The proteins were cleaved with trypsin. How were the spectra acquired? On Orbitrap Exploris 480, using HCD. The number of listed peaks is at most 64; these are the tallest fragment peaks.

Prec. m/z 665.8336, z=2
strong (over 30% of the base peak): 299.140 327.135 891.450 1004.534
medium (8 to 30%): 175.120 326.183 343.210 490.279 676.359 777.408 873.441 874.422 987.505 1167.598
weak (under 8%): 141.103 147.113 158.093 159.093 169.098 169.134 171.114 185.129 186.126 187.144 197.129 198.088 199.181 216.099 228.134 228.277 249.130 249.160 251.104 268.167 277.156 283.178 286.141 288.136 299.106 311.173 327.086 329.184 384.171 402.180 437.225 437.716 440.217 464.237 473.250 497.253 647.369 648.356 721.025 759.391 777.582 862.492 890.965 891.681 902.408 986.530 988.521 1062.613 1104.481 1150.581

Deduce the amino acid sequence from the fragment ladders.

The precursor at m/z 665.8336 with charge 2+ has a neutral mass of 1329.653 Da.

y series, C-terminal end first, starting from the mass of water plus a proton (19.018):
y1 175.120: +156.102 = R
y3 343.210: +168.090 = perhaps A + P (order unknown)
y4 490.279: +147.069 = F
y5 676.359: +186.080 = W
y6 777.408: +101.049 = T
y7 891.450: +114.042 = N
y8 1004.534: +113.084 = L/I
y9 1167.598: +163.064 = Y
What is left from the last y ion to MH+: 163.06 = Y

b ions, from the N-terminus, starting at a proton (1.007):
b2 327.135: +326.128 = maybe Y + Y
b3 440.217: +113.082 = L/I

The steps fix YYLNTWF<gap 168.090>R, where a mass stands for residues that they leave open. Leu and Ile weigh the same, so both are written L.

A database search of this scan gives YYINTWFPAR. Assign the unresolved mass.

168.090: PA, 168.090 by calculation
Total: 1329.651 Da calculated, 1329.653 Da from the precursor.

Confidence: 0.99
Peak assignments:
- a_2, 299.140
- y_7, 891.450
- y_8, 1004.534
- b_2, 327.135
- y_5, 676.359
- y_6, 777.408
- y_4, 490.279
- y_3, 343.210
- y_1, 175.120
- y_3-NH3, 326.183
- y_7-NH3, 874.422
- y_8-NH3, 987.505
- y_9, 1167.598
- y_7-H2O, 873.441
- internal-YI-CO, 249.160
- immonium W, 159.093
- internal-IN, 228.134
- y_8-H2O, 986.530
- internal-PA, 169.098
- internal-NT, 216.099
- y_4-NH3, 473.250
- y_7-H2O++, 437.225
- internal-YI, 277.156
- internal-PA-CO, 141.103
- internal-INT-H2O, 311.173
- internal-NTW, 402.180
- internal-INT, 329.184
- y_1-NH3, 158.093
- y_6-H2O, 759.391
- internal-TW, 288.136
- y_9-NH3, 1150.581
- y_7-NH3++, 437.716
- b_3, 440.217
- internal-NT-H2O, 198.088
- internal-NTW-H2O, 384.171